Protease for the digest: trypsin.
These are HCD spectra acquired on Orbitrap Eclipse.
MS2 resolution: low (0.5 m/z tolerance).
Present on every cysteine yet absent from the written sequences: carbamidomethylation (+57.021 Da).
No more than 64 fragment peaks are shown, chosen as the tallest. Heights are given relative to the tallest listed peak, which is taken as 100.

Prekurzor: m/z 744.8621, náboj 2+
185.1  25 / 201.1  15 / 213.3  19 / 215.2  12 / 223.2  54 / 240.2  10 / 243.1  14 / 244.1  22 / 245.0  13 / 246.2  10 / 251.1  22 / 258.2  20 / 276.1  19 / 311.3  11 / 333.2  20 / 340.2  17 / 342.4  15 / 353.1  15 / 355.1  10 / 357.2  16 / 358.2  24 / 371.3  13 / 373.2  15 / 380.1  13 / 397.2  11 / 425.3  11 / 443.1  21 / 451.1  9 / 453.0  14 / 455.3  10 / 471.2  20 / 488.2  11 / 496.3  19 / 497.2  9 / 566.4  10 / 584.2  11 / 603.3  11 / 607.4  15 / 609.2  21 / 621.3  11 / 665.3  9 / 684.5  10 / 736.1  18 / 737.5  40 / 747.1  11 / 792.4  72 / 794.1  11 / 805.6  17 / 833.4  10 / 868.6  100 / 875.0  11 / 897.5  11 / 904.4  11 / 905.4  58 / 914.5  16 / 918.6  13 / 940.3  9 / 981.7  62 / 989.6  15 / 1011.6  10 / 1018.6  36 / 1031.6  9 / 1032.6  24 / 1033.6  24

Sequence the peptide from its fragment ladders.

With m/z 744.8621 and charge 2+, the precursor has a neutral mass of 1487.710 Da.

Beginning at water plus a proton (19.018), read the y ions from the C-terminus:
y2 246.2: +227.2 = possibly A + R, or K/Q + V, or L/I + N
y3 333.2: +87.0 = S
y4 496.3: +163.1 = Y
y5 609.2: +112.9 = L/I
y6 737.5: +128.3 = K/Q
y7 868.6: +131.1 = M
y8 981.7: +113.1 = L/I
MH+ exceeds the last y ion by 507.0, corresponding to an unresolved gap

The b-ion series, read from the N-terminus, with a start of 1.007 (one proton):
b2 251.1: +250.1 = possibly H + L/I, or S + Y
b3 380.1: +129.0 = E
b5 621.3: +241.2 = possibly K/Q + L/I

Between the cleavages of b 380.1 and y 981.7, by the precursor mass: 127.9 = K/Q

These singly charged ions give only part of the sequence: {250.1}E(K/Q)LM(K/Q)LYS{227.2}. Leu and Ile weigh the same, so both are written L.

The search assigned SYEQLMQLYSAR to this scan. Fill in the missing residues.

250.1: SY, 250.095 by calculation
227.2: AR, 227.138 by calculation
Total: 1487.708 Da calculated, 1487.710 Da from the precursor.

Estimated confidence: confident, 99%
Fragment ions:
- 868.6: y7
- 981.7: y8
- 223.2: a2
- 737.5: y6
- 251.1: b2
- 609.2: y5
- 333.2: y3
- 496.3: y4
- 736.1: precursor-H2O 2+
- 380.1: b3
- 621.3: b5
- 603.3: b5-H2O
- 246.2: y2